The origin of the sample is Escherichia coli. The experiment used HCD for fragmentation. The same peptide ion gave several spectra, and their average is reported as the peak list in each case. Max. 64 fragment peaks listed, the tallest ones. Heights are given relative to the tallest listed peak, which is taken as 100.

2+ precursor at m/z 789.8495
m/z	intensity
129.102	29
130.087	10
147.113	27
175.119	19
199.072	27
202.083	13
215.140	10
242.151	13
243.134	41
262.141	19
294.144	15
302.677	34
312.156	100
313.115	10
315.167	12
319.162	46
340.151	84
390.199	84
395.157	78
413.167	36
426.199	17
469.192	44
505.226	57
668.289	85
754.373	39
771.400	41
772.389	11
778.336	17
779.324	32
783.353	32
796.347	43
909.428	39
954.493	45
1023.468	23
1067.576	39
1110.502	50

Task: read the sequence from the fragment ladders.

The precursor at m/z 789.8495, charge 2+, has a neutral mass of 1577.684 Da.

Reading the y ions from the C-terminus, with water plus a proton (19.018) as the start:
y1 147.113: +128.095 = K
y2 262.141: +115.028 = D
y3 319.162: +57.021 = G
y4 390.199: +71.037 = A
y5 505.226: +115.027 = D
y6 668.289: +163.063 = Y
y7 796.347: +128.058 = Q
y8 909.428: +113.081 = L/I
y9 1023.468: +114.040 = N
y10 1110.502: +87.034 = S
Gap between the last y ion and the whole peptide (MH+): 468.19 = an unassigned stretch

b ions read from the N-terminal end; the starting point is a proton (1.007):
b? 340.151: +339.144 = an unassigned stretch
b? 469.192: +129.041 = E
b? 783.353: +314.161 = a gap that fits K + W (order open)

These steps get as far as [339.144]ESNLQYDAGDK, leaving the gaps open. L is written for L/I.

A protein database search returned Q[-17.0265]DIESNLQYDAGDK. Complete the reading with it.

The gap of 339.144 is Q[-17.0265]DI, calculated 339.143.
Its calculated mass is 1577.685 Da, and the precursor gives 1577.684.

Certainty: 99%
Assignments:
147.113,y1
262.141,y2
319.162,y3
390.199,y4
505.226,y5
668.289,y6
796.347,y7
909.428,y8
1023.468,y9
1110.502,y10
340.151,b3
469.192,b4
783.353,b7
129.102,y1-H2O
130.087,y1-NH3
778.336,y7-H2O
779.324,y7-NH3
199.072,a2
312.156,a3
202.083,internal SN
215.140,internal IE-CO
242.151,internal LQ
243.134,internal IE
315.167,internal SNL